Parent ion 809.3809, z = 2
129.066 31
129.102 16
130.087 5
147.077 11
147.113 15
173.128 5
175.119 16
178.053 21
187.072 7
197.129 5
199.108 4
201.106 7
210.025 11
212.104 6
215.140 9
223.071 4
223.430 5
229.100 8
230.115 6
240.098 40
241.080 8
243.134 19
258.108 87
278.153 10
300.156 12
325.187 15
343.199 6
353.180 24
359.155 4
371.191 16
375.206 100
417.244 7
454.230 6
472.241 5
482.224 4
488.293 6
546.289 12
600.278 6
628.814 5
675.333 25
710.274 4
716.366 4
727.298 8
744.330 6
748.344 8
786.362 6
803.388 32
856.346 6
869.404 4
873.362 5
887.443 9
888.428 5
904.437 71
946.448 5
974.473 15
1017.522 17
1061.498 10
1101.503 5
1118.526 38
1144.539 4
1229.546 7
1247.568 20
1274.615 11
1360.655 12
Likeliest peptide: EQLEGSSGNNNIPMK
Estimated probability: 99%
Chemical formula: C65H108N20O26S; Mass error: +0.5 ppm; Share of listed intensity explained: 58%; Source protein: Eukaryotic initiation factor 4F subunit p150 (TIF4631, P39935); Neutral mass: 1616.747 Da; Residues whose order the peaks leave open: E1-Q2, G8-N11
Fragment ions:
129.102  y(1)-H2O
130.087  y(1)-NH3
147.113  y(1)
187.072  internal-EG
201.106  internal-PM-CO
215.140  internal-LE-CO
229.100  internal-PM
230.115  a(2)
240.098  b(2)-H2O
241.080  b(2)-NH3
243.134  internal-LE
258.108  b(2)
278.153  y(2)
300.156  internal-LEG
325.187  internal-NIP
343.199  a(3)
353.180  b(3)-H2O
371.191  b(3)
375.206  y(3)
482.224  b(4)-H2O
488.293  y(4)
887.443  y(8)
974.473  y(9)
1061.498  y(10)
1101.503  y(11)-NH3
1118.526  y(11)
1229.546  y(12)-H2O
1247.568  y(12)
1360.655  y(13)

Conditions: The study's record names Chlamydomonas reinhardtii and Saccharomyces cerevisiae. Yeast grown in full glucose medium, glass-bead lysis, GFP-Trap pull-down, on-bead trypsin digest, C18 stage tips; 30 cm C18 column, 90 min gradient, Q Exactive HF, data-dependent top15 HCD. Sample details: material: cell lysate; medium: full medium with 2% glucose; extract: GFP-Trap co-immunoprecipitation, on-bead tryptic digest. enzyme=trypsin. What were the spectra measured on? Q Exactive HF. Fragments with a clear isotope pattern were recalculated as singly charged ions.